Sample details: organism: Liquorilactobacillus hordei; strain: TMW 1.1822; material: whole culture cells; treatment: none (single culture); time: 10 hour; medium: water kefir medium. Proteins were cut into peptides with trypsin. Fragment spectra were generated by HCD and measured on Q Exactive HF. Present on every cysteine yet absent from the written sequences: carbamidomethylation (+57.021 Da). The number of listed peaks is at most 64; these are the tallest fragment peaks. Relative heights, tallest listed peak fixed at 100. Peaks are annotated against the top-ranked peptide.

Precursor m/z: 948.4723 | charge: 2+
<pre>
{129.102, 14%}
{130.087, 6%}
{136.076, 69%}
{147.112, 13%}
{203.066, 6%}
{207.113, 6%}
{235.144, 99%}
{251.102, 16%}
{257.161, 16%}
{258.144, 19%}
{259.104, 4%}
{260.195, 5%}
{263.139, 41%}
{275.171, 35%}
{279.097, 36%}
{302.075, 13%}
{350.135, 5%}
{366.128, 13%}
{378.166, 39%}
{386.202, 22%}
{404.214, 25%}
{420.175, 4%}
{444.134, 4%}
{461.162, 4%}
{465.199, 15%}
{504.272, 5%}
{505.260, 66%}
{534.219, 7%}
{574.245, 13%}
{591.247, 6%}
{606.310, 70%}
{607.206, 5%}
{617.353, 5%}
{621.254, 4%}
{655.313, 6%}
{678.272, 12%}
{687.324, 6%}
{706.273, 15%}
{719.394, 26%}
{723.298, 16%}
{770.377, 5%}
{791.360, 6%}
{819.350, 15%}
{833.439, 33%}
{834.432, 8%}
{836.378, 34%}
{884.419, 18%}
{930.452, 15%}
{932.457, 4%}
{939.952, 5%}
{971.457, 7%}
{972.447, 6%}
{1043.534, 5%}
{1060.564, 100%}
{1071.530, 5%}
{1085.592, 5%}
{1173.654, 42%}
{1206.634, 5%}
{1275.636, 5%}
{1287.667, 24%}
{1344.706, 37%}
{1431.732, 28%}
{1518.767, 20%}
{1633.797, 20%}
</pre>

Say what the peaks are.
- y1+, 147.112
- y2+, 275.171
- y3+, 404.214
- y4+, 505.260
- y5+, 606.310
- y6+, 719.394
- y7+, 833.439
- y9+, 1060.564
- y10+, 1173.654
- y11+, 1287.667
- y12+, 1344.706
- y13+, 1431.732
- y14+, 1518.767
- y15+, 1633.797
- b2+, 263.139
- b3+, 378.166
- b4+, 465.199
- b7+, 723.298
- b8+, 836.378
- y1-H2O+, 129.102
- y1-NH3+, 130.087
- y2-H2O+, 257.161
- y2-NH3+, 258.144
- y3-H2O+, 386.202
- y8-NH3+, 930.452
- y9-NH3+, 1043.534
- b5-H2O+, 534.219
- b6-H2O+, 591.247
- b7-NH3+, 706.273
- b8-NH3+, 819.350
- a2+, 235.144
- precursor-NH3++, 939.952
- int(DS), 203.066
- int(YD-CO), 251.102
- int(SGN), 259.104
- int(YD), 279.097
- int(YDS), 366.128
- immonium Y, 136.076

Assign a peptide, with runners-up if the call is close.
VYDSSGNLINNLTTEQK [very high]

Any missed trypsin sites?
No missed sites.

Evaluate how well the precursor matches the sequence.
The error is +1.5 ppm relative to the theoretical m/z of 948.4709.

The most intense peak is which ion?
For m/z 1060.564, the assignment is y9+: the last 9 residues (INNLTTEQK), charge 1+.

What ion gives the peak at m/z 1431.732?
Peak m/z 1431.732 -> y13+: the last 13 residues (SGNLINNLTTEQK), charge 1+.